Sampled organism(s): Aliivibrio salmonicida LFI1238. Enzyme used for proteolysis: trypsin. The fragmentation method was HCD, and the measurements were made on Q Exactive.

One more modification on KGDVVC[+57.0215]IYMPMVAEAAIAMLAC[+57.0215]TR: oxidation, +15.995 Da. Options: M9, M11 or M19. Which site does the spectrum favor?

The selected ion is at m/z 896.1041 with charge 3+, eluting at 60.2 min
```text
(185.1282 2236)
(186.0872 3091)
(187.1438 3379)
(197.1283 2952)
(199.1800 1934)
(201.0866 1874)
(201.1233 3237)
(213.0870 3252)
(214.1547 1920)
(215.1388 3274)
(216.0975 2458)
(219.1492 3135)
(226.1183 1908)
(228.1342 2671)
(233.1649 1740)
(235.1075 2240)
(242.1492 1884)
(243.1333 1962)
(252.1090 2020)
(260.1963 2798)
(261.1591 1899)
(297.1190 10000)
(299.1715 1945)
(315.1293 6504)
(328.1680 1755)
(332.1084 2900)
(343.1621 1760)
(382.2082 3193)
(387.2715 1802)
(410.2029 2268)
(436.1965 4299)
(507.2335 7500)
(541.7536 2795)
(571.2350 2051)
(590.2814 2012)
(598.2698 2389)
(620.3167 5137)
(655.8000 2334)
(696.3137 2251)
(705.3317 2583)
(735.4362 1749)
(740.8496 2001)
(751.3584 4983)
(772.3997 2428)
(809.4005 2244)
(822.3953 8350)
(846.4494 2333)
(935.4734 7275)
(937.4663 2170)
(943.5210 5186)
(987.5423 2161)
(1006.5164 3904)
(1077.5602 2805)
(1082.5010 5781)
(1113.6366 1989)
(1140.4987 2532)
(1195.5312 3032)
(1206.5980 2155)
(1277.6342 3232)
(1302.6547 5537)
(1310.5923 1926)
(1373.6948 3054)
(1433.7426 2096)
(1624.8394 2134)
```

The modification sits at M9, so the peptide is KGDVVC[+57.0215]IYM[+15.9949]PMVAEAAIAMLAC[+57.0215]TR. Ion evidence (b9 2+ at 541.7536, b10 2+ at 590.2814 and b9 at 1082.5010) fits M9, not M11. The modification must be on M9, not on M19, to fit y6 at 751.3584, y7 at 822.3953 and b9 at 1082.5010.

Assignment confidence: 99%
Peak annotations: 328.1680 [internal-PMV], 343.1621 [internal-AEAA], 382.2082 [b4-H2O], 436.1965 [y3], 507.2335 [y4], 541.7536 [b9 2+], 590.2814 [b10 2+], 620.3167 [y5], 655.8000 [b11 2+], 705.3317 [b12 2+], 740.8496 [b13 2+], 751.3584 [y6], 772.3997 [b7], 822.3953 [y7], 935.4734 [b8], 1006.5164 [y9], 1077.5602 [y10], 1082.5010 [b9], 1206.5980 [y11], 1277.6342 [y12], 1310.5923 [b11]